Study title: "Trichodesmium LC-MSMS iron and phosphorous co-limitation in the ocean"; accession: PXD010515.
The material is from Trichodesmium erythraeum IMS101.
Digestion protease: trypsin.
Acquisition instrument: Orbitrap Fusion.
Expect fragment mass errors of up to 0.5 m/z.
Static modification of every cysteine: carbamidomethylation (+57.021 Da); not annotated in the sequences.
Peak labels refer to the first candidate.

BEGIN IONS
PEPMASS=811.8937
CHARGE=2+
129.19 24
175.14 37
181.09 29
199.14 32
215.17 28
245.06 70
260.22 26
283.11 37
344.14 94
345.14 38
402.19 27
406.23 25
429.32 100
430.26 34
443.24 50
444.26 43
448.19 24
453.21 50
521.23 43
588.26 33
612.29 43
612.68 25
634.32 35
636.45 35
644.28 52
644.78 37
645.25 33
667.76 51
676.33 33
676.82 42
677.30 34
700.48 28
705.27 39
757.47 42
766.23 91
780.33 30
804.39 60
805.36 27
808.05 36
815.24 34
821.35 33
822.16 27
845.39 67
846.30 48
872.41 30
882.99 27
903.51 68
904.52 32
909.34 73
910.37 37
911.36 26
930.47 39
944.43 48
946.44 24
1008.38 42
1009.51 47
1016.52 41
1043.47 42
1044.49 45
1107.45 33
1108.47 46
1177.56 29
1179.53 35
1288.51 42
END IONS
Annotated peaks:
175.14  y1
406.23  y3
521.23  y4
634.32  y5
705.27  y6
804.39  y7
903.51  y8
1016.52  y9
1288.51  b12
805.36  y7 iso1
904.52  y8 iso1
Proposed sequence: FGNQCIVVAIDACR
How sure: 99%
Modified residues: only the fixed ones
Theoretical neutral mass: 1621.7705 Da
Matched intensity: 17%
Neutral mass: 1621.773 Da
Order not shown by the fragments: F1-C5